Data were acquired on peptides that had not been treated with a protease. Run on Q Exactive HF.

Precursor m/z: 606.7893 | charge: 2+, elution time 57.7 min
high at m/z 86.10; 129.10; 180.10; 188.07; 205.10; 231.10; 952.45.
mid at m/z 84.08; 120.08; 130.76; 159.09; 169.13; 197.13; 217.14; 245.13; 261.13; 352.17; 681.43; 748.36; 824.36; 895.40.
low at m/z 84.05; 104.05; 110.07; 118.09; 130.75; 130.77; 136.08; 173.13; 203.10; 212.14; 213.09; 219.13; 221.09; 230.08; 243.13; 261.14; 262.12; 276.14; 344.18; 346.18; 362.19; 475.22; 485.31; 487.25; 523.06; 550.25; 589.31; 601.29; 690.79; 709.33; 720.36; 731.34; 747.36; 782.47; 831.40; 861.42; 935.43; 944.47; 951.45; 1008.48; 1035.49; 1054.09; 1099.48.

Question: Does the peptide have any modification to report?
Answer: Yes. To report: oxidation on M2.

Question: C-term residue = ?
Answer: Tryptophan, i.e. W.

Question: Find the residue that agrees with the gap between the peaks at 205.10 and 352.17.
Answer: The match is phenylalanine (F): gap 147.07, residue mass 147.07.

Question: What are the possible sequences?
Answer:
- IM[Oxidation]KDKDNFW, probability 0.99

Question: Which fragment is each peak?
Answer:
mz,ion
86.10,L/I immonium
952.45,y7+
205.10,y1+
84.08,K-NH3 immonium
159.09,W immonium
120.08,F immonium
197.13,b2-CH4SO+
261.13,b2+
824.36,y6+
352.17,y2+
1008.48,b8+
861.42,b7+
550.25,y8++
1035.49,y8-CH4SO+
935.43,y7-NH3+
1099.48,y8+
747.36,b6+
709.33,y5+
487.25,int KDKD
104.05,M immonium

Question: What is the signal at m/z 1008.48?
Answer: m/z 1008.48 corresponds to b8+, i.e. the first 8 residues (IMKDKDNF), charge 1+.

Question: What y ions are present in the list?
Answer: y1, y2, y5, y6, y7 and y8.

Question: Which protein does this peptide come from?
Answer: Actin-related protein 2 (ACTR2, P61160), residues 364 to 372.

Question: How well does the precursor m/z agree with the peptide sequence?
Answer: The calculated m/z equals 606.7895; accordingly, the error equals -0.4 ppm.